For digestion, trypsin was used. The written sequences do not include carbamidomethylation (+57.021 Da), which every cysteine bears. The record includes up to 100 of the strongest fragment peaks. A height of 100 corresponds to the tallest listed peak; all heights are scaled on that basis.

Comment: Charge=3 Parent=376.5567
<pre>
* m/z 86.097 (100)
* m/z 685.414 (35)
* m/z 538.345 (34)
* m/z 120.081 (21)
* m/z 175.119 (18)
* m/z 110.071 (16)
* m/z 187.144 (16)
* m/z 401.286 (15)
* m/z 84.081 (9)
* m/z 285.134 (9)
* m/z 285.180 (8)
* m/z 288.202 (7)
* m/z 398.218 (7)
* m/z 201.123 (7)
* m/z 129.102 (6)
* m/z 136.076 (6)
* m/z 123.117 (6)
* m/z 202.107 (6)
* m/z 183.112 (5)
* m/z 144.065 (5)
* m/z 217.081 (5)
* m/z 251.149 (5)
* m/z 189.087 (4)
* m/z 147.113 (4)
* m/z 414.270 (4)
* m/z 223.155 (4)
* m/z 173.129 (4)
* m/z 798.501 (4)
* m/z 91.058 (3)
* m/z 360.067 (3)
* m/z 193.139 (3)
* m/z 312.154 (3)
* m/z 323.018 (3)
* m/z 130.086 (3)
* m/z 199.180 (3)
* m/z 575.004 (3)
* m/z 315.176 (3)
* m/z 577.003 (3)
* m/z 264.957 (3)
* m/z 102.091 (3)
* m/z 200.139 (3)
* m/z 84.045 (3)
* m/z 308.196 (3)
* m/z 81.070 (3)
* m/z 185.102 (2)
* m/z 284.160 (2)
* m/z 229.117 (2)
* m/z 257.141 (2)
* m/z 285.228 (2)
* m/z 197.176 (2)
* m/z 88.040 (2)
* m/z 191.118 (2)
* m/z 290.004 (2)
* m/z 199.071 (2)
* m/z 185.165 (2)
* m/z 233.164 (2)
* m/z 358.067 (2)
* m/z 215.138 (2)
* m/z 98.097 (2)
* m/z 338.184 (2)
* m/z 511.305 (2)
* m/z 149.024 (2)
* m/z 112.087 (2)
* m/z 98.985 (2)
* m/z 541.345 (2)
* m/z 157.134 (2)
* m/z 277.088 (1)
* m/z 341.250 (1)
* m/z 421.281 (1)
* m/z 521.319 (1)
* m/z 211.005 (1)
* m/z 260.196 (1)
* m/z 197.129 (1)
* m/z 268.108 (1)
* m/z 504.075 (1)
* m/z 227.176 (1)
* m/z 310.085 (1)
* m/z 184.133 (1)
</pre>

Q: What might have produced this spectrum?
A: LDTIFHIIR
P(correct): 99%
Alternatives: none

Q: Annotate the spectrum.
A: 86.097 (imm. L/I), 88.040 (imm. D), 110.071 (imm. H), 112.087 (imm. R-NH3), 120.081 (imm. F), 175.119 (y1), 187.144 (TI-CO internal), 189.087 (DT-CO internal), 197.129 (TI-H2O internal), 199.071 (DT-H2O internal), 199.180 (II-CO internal), 201.123 (a2), 215.138 (TI internal), 217.081 (DT internal), 223.155 (HI-CO internal), 227.176 (II internal), 229.117 (b2), 251.149 (HI internal), 257.141 (FH-CO internal), 285.134 (FH internal), 288.202 (y2), 312.154 (b3-H2O), 398.218 (IFH internal), 401.286 (y3), 511.305 (IFHI internal), 521.319 (y4-NH3), 538.345 (y4), 685.414 (y5), 798.501 (y6)

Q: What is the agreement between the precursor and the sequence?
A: Expected m/z 376.5572; deviation -1.4 ppm.